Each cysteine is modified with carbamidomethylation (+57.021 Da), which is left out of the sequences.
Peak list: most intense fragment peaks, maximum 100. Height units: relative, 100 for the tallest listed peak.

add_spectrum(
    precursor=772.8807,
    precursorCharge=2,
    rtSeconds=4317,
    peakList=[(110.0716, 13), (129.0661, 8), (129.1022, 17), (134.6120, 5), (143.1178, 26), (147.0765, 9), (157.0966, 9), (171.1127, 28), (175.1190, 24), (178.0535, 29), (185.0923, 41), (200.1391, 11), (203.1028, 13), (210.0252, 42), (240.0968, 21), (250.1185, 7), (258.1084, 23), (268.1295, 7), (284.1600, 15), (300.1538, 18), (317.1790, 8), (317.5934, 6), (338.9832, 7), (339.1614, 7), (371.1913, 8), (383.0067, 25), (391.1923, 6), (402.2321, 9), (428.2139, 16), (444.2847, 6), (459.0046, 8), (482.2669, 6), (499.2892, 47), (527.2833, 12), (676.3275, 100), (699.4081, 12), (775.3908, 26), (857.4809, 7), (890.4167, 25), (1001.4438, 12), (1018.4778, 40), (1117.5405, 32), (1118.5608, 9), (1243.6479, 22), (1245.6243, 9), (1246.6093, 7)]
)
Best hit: GLEQVQDVPTSTDR, probability 0.99
Mods: none; Molecular formula: C63H105N19O26; Calculated mass: 1543.7478 Da; Precursor error: -0.6 ppm; Share of listed intensity explained: 56%; Bonds covered: 9 of 13; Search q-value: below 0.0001; Protein match: Uncharacterized protein (LtaPh_3629800, A0A640KV11); Residues: 34-47; Species: Leishmania tarentolae; Neutral mass: 1543.747 Da; Order taken from the database: G1-L2, P9-S11, T12-D13
Peaks accounted for: 143.12 a_2+; 171.11 b_2+; 175.12 y_1+; 240.10 internal-EQ-H2O; 258.11 internal-EQ; 300.15 b_3+; 371.19 internal-LEQ; 391.19 y_3+; 428.21 b_4+; 499.29 a_5+; 527.28 b_5+; 676.33 y_6+; 775.39 y_7+; 890.42 y_8+; 1001.44 y_9-NH3+; 1018.48 y_9+; 1117.54 y_10+; 1245.62 y_11+

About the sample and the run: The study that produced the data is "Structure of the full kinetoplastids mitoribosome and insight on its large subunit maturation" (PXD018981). The study covers Leishmania tarentolae and Trypanosoma cruzi cruzi. Protein digestion was performed with trypsin. Mass spectrometer: Q Exactive. Fragmentation method: HCD.